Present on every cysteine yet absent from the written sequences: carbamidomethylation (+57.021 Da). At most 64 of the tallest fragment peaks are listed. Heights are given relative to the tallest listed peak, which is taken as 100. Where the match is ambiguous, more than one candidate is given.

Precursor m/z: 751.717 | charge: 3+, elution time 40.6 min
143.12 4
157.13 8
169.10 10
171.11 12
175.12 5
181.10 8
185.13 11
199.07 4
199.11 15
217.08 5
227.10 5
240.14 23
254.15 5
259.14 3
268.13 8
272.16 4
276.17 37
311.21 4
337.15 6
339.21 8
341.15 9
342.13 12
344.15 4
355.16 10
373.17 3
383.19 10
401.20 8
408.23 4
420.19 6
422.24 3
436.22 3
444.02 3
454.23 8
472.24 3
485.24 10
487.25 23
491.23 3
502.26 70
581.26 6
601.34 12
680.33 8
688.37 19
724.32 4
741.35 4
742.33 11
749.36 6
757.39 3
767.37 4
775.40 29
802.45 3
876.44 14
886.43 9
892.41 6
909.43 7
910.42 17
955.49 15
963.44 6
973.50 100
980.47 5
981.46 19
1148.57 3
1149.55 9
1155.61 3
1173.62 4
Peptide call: LASEPQ(+0.98)DPAAVSLPTSSVPETR (confidence 99%)
Modifications: deamidation on Q6; Chemical formula: C96H157N25O37; Theoretical neutral mass: 2252.1172 Da; Bond coverage: 15 of 21; Observed mass: 2252.129 Da
Assigned peaks:
* 143.12 = internal AV-CO
* 157.13 = a2
* 169.10 = internal PA
* 171.11 = internal AV
* 175.12 = y1
* 181.10 = internal PT-H2O
* 185.13 = b2
* 199.07 = internal SE-H2O
* 199.11 = internal PT
* 217.08 = internal SE
* 227.10 = internal EP
* 240.14 = internal PAA
* 254.15 = b3-H2O
* 259.14 = y2-NH3
* 272.16 = b3
* 276.17 = y2
* 339.21 = internal PAAV
* 342.13 = internal PQ(+0.98)D
* 355.16 = internal DPAA
* 373.17 = internal PTSS
* 383.19 = b4-H2O
* 401.20 = b4
* 472.24 = internal PTSSV
* 485.24 = y4-NH3
* 487.25 = y9(2+)
* 502.26 = y4
* 581.26 = internal PQ(+0.98)DPAA
* 601.34 = y5
* 688.37 = y6
* 724.32 = b7-H2O
* 742.33 = b7
* 757.39 = y7-H2O
* 775.40 = y7
* 876.44 = y8
* 892.41 = b9-H2O
* 910.42 = b9
* 955.49 = y9-H2O
* 963.44 = b10-H2O
* 973.50 = y9
* 981.46 = b10
* 1149.55 = b12-H2O
* 1155.61 = y11-H2O
* 1173.62 = y11

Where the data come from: Sample: Homo sapiens. The protease used was trypsin. How were the ions fragmented? By HCD.